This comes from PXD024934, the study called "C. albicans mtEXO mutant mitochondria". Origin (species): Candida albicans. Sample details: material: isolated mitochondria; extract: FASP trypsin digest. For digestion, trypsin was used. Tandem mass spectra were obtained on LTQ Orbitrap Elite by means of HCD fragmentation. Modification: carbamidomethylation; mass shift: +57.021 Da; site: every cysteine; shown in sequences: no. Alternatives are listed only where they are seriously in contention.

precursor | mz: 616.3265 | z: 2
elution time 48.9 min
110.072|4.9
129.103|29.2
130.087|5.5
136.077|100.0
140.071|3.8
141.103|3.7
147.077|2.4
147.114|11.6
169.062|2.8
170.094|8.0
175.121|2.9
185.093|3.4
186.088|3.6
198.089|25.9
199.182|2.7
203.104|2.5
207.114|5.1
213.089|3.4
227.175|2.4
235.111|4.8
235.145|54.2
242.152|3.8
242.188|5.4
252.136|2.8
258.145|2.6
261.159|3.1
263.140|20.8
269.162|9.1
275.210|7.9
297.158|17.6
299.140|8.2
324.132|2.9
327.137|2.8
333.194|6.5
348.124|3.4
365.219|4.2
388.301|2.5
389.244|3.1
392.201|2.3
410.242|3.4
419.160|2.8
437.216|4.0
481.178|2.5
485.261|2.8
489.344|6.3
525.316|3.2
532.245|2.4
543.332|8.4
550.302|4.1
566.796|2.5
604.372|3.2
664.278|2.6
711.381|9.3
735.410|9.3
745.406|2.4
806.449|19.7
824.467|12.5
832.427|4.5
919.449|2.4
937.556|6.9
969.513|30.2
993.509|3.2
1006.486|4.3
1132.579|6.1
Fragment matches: 147.114 is y1, 275.210 is y2, 489.344 is y4, 604.372 is y5, 735.410 is y6, 806.449 is y7, 969.513 is y8, 485.261 is y8++, 1132.579 is y9, 566.796 is y9++, 263.140 is b2, 129.103 is y1-H2O, 130.087 is y1-NH3, 235.145 is a2, 207.114 is int YA-CO, 235.111 is int YA, 242.188 is int LK, 299.140 is int YY-CO, 327.137 is int YY, 348.124 is int MDT, 419.160 is int AMDT, 481.178 is int YAMD, 136.077 is Imm-Y
Best hit: VYYAMDTLKK [near certain, 99%]
Modifications: none
Formula: C57H90N12O16S
Monoisotopic mass: 1230.6318 Da
Matched intensity: 62%
From protein: Mitochondrial import inner membrane translocase subunit TIM16 (PAM16, Q59ZW9)
Measured neutral mass: 1230.638 Da
Order not shown by the fragments: T7-L8